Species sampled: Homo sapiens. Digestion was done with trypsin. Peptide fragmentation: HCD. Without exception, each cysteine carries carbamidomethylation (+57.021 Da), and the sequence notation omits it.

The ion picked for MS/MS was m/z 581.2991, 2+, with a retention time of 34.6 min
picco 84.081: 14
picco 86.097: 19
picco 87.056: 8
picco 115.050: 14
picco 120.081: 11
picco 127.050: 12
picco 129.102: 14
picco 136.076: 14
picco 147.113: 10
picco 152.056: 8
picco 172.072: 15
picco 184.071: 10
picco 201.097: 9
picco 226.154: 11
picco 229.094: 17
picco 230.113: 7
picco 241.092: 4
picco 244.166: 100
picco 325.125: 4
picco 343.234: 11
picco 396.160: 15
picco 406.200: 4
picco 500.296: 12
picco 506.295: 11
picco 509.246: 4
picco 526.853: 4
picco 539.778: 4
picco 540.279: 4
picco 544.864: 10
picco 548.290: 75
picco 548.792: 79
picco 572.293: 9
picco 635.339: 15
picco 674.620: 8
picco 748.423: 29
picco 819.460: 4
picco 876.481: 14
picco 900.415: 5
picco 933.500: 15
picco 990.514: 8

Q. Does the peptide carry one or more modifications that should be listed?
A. The answer is no.

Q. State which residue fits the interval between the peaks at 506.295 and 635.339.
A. That is a gap of 129.044, so it matches glutamate (E) (residue mass 129.043).

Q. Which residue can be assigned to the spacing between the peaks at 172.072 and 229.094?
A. The gap is 57.022, which matches glycine (G), residue mass 57.021.

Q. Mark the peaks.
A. y2 = 244.166; y6 = 748.423; immonium L/I = 86.097; b4 = 229.094; y5 = 635.339; b3 = 172.072; y9 = 933.500; b7-18 = 396.160; b2 = 115.050; y1-18 = 129.102; y8 = 876.481; immonium Y = 136.076; immonium K-17 = 84.081; y2-18 = 226.154; y3 = 343.234; y4 = 506.295; y1 = 147.113; parent-18^2 = 572.293; a4 = 201.097; a2 = 87.056; b11-18 = 900.415; y7 = 819.460; b8-18 = 509.246; b6-18 = 325.125

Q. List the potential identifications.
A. GGGGGGALEYVPK
Certainty: very strong

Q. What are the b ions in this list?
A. b2, b3 and b4.

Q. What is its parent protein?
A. RNA exonuclease 1 homolog (REXO1, Q8N1G1), residues 192 to 204.